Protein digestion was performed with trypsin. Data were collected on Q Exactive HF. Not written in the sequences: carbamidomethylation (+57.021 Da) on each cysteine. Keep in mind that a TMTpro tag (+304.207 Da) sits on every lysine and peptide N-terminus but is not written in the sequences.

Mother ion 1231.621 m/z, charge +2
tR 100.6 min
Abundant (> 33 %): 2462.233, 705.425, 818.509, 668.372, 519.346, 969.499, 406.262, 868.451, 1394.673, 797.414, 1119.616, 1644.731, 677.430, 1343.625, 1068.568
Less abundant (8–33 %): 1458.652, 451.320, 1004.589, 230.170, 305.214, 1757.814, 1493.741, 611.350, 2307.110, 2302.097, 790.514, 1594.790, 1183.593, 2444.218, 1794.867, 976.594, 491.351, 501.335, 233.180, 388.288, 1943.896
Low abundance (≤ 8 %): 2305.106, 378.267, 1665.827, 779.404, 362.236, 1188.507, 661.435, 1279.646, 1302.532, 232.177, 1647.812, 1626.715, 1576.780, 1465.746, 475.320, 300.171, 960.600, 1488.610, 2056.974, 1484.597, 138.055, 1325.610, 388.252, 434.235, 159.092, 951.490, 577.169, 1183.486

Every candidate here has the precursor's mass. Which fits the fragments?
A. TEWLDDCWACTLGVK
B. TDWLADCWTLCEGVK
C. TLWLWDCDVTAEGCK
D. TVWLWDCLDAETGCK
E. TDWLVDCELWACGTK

C
For the b and y ions, the match counts are 3 for A, 3 for B, 26 for C, 8 for D and 3 for E.

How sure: 99%
Matched peaks: 159.09 (imm W) | 300.17 (LW internal) | 305.21 (whole tag) | 378.27 (a1) | 406.26 (b1) | 451.32 (y1) | 491.35 (a2) | 501.34 (b2-H2O) | 519.35 (b2) | 577.17 (WDCD internal) | 611.35 (y2) | 668.37 (y3) | 677.43 (a3) | 705.43 (b3) | 779.40 (y4-H2O) | 790.51 (a4) | 797.41 (y4) | 818.51 (b4) | 868.45 (y5) | 951.49 (y6-H2O) | 969.50 (y6) | 976.59 (a5) | 1004.59 (b5) | 1068.57 (y7) | 1119.62 (b6) | 1183.59 (y8) | 1279.65 (b7) | 1325.61 (y9-H2O) | 1343.63 (y9) | 1394.67 (b8) | 1458.65 (y10) | 1465.75 (a9) | 1493.74 (b9) | 1576.78 (b10-H2O) | 1594.79 (b10) | 1626.72 (y11-H2O) | 1644.73 (y11) | 1647.81 (b11-H2O) | 1665.83 (b11) | 1757.81 (y12) | 1794.87 (b12) | 1943.90 (y13) | 2056.97 (y14) | 2462.23 (p)